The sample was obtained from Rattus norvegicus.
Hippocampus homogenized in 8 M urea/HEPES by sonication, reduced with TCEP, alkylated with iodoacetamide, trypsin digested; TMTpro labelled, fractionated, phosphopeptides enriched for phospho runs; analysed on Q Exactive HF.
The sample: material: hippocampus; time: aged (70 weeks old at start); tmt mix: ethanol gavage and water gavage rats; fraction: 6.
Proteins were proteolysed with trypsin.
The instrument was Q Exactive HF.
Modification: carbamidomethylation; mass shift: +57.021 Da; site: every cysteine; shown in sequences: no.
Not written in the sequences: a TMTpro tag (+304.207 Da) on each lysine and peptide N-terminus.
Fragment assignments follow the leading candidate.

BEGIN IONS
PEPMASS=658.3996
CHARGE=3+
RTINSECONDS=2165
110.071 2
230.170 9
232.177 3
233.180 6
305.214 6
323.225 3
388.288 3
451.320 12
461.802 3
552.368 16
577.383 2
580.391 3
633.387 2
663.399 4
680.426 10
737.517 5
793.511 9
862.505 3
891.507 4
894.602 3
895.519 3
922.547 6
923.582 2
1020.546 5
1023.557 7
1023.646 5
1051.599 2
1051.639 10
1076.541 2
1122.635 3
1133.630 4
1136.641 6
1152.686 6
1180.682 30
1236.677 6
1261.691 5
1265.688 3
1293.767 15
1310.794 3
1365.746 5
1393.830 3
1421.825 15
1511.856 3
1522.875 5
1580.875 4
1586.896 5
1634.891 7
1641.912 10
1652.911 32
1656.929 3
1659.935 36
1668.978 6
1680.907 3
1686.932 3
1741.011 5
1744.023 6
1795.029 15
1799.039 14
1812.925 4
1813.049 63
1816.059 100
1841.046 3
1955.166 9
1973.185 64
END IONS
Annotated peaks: precursor+ 1973.185, b5+ 1180.682, y2+ 552.368, b6+ 1293.767, b7+ 1421.825, y1+ 451.320, y3+ 680.426, b4+ 1051.639, y4+ 793.511, y5+ 922.547, a5+ 1152.686, cleaved tag 305.214, y8+ 1236.677, b8+ 1522.875, b1+ 737.517, a4+ 1023.646, y3-NH3+ 663.399, a7+ 1393.830, y7+ 1122.635, a3+ 894.602, b3++ 461.802, y6+ 1051.599
Top candidate: KNAEELQTK
Match probability: 0.99
Modifications: only the fixed ones
Molecular formula: C68[13C]21H152N16[15N]6O26
Bond coverage: 8 of 8
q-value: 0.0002
Protein: Apolipoprotein A-IV (Apoa4, P02651)
Position in protein: 247-255
Observed mass: 1972.177 Da
Stretches of unproven order: none